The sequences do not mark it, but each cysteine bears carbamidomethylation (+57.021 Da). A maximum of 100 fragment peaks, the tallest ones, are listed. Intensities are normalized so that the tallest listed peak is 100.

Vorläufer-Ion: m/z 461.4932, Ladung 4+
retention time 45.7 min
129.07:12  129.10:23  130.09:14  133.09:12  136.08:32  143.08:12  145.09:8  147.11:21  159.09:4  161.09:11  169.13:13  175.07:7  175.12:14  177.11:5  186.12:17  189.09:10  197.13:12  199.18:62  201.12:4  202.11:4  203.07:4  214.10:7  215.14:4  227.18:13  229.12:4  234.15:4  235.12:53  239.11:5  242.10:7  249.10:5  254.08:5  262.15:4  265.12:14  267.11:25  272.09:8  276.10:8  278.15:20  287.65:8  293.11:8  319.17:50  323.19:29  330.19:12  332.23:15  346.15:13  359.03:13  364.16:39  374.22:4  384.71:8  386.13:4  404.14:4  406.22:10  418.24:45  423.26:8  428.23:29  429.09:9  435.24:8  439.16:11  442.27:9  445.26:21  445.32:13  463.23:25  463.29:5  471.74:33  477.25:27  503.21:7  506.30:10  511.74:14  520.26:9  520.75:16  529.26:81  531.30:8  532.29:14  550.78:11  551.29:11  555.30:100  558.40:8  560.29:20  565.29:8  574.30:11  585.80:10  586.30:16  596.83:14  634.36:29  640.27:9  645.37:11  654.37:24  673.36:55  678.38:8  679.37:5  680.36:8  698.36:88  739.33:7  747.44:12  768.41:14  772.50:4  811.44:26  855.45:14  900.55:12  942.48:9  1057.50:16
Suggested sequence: IPHEPVIN(+0.98)SSNVHVGSR
Reliability: firm, 99%
PTMs: deamidation on N8
Intensity explained: 40%
Neutral mass: 1841.944 Da
Stretches of unproven order: I1-E4
Marked peaks:
175.12  y1
262.15  y2
319.17  y3
418.24  y4
555.30  y5
278.15  y5^2
654.37  y6
768.41  y7
384.71  y7^2
855.45  y8
428.23  y8^2
942.48  y9
471.74  y9^2
1057.50  y10
529.26  y10^2
585.80  y11^2
477.25  b4
574.30  b5
287.65  b5^2
463.23  y9-17^2
520.26  y10-18^2
520.75  y10-17^2
330.19  b3-18
586.30  b11-18^2
346.15  internal-PHE-18
364.16  internal-PHE
404.14  internal-N(+0.98)SSN
560.29  internal-PHEPV

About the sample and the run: Sample origin: Homo sapiens. Conditions of this sample: treatment: SP1 motif DNA; method: label-free; digestion: trypsin and LysC. Enzyme: trypsin. Fragmentation | HCD.